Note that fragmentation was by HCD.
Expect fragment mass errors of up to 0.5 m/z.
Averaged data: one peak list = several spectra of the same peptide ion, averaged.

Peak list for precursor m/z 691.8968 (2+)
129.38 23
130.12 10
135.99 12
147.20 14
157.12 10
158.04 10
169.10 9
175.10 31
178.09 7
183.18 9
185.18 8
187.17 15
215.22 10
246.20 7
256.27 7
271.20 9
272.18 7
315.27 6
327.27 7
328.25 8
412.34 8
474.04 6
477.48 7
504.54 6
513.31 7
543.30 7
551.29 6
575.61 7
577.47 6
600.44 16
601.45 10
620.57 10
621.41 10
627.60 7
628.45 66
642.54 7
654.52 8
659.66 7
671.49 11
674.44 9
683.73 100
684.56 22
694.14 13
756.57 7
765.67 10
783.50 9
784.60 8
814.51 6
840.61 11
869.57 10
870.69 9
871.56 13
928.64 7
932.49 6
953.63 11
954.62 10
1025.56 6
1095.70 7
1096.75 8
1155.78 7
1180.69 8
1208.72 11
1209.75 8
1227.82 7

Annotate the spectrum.
y1 175.10, y5 543.30, y6 600.44, y9 928.64, y11 1155.78, b3 327.27, b6 654.52, b7 783.50, b8 840.61, b9 953.63, b11 1095.70, b12 1208.72, y1-H2O 157.12, y2-NH3 271.20, y4-H2O 412.34, a12 1180.69

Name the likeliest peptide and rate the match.
RAVQAQEGIAALR
Confidence: 0.99
Other possibilities: none in contention

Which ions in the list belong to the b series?
b3, b6, b7, b8, b9, b11 and b12.

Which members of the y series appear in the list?
y1, y5, y6, y9 and y11.

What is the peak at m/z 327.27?
The signal at m/z 327.27 is annotated b3: the first 3 residues (RAV), charge 1+.